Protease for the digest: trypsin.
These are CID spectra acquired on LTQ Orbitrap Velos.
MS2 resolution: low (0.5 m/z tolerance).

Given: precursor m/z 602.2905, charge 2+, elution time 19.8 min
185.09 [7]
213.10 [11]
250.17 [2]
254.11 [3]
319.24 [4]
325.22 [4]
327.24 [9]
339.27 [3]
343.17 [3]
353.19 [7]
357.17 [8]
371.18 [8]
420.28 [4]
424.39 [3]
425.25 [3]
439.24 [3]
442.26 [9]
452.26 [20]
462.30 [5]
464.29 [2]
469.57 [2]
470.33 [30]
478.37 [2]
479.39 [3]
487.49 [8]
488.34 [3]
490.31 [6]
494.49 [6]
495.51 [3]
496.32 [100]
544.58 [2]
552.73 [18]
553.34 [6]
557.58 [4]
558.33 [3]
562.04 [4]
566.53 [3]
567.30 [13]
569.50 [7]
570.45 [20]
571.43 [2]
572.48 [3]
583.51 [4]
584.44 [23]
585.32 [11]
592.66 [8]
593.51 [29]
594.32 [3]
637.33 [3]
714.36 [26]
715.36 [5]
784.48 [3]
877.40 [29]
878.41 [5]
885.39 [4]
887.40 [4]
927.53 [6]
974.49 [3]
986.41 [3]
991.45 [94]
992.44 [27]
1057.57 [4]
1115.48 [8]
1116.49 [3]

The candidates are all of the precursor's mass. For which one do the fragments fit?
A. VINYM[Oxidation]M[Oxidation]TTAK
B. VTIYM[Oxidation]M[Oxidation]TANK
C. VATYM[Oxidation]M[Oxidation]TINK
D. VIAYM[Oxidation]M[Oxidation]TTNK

A = VINYM[Oxidation]M[Oxidation]TTAK.

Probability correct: 0.99
What each peak is: y(3) (319.24); y(4) (420.28); y(5) (567.30); y(6) (714.36); y(7) (877.40); y(7)++ (439.24); y(8) (991.45); y(8)++ (496.32); y(9)++ (552.73); b(2) (213.10); b(3) (327.24); b(4) (490.31); b(5) (637.33); b(6) (784.48); b(7) (885.39); b(8) (986.41); b(9) (1057.57); y(8)-NH3 (974.49); a(2) (185.09); a(4) (462.30); parent-H2O++ (593.51); y(6) 13C (715.36); y(7) 13C (878.41); y(8) 13C (992.44)